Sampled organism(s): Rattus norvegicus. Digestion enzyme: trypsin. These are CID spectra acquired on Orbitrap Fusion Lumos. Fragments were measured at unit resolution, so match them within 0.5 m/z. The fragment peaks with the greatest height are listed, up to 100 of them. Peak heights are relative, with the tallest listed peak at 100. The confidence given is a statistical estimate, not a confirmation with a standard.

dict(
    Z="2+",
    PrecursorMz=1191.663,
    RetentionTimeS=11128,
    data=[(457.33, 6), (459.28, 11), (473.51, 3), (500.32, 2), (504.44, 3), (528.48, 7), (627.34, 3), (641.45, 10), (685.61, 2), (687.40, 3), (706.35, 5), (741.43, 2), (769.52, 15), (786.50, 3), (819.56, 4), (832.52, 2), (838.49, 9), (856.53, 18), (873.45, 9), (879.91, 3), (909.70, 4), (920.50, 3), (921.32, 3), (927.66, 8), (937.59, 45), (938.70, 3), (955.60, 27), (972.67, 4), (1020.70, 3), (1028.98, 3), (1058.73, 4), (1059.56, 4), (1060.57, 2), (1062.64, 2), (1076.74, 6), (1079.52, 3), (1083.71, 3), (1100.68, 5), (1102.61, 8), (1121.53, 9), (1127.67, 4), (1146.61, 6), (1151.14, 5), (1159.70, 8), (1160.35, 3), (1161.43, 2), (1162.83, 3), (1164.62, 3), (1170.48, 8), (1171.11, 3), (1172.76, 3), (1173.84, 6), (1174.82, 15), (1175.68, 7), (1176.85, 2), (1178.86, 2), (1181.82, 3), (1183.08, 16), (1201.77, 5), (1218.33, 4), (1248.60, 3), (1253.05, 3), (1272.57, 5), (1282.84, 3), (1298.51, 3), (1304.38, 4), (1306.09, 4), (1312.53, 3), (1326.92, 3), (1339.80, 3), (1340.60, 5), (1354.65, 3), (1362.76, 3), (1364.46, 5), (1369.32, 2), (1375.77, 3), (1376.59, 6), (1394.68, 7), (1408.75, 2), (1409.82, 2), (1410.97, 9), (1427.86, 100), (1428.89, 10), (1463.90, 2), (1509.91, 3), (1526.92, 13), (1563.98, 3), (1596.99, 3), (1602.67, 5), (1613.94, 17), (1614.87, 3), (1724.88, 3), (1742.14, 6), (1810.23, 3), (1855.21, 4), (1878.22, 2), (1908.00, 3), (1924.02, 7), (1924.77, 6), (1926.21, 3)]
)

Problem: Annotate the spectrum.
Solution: y4+ (459.28), y6+ +LD (687.40), y7+ +V (786.50), y8+ +S (873.45), y9+ +V (972.67), y10+ +Q (1100.68), y11+ +T (1201.77), y13+ +PE (1427.86), y14+ +V (1526.92), y15+ +S (1613.94), b2+ +[TMT6plex]-VQ (457.33), b3+ +A (528.48), b4+ +L (641.45), b5+ +Q (769.52), b6+ +S (856.53), b7+ +V (955.60), b9+ +PE (1181.82), b10+ +T (1282.84), b11+ +Q (1410.97), b16+ (1924.02), y13-H2O+ (1409.82), y16-NH3+ (1724.88), y18-H2O+ (1908.00), b6-H2O+ (838.49), b7-H2O+ (937.59), b9-NH3+ (1164.62), a3+ (500.32), a5+ (741.43), a7+ (927.66), y13+ M+1 (1428.89), y15+ M+1 (1614.87)

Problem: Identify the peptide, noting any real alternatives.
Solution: [TMT6plex]-VQALQSVPETQVSVLDNGLR
Estimated confidence: secure, 99%
Alternatives: n/a

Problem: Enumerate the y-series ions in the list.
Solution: y4, y6, y7, y8, y9, y10, y11, y13, y14 and y15.

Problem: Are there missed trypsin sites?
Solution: Missed cleavages: none.